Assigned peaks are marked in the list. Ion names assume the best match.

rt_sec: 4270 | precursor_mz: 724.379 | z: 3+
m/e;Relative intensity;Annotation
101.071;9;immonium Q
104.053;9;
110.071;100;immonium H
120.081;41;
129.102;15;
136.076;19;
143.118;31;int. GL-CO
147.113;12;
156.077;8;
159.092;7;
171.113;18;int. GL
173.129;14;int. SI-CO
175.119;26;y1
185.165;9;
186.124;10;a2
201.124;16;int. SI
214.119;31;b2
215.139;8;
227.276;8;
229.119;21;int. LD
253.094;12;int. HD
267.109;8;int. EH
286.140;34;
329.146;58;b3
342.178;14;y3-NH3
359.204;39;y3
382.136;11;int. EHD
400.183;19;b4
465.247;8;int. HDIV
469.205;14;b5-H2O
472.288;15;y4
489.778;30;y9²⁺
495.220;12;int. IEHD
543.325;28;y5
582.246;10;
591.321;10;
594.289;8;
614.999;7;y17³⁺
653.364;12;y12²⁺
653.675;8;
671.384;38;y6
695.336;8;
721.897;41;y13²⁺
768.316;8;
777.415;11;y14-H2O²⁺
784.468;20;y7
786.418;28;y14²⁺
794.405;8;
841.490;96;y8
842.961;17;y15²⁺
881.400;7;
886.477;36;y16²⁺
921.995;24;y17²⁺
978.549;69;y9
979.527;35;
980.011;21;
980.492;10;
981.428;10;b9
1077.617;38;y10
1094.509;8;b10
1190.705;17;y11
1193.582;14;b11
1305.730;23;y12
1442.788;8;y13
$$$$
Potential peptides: {"(carb)-GLDASIEHDIVHGLQALPSR": 0.80}

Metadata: Digest: trypsin. The peptide ions were fragmented by HCD.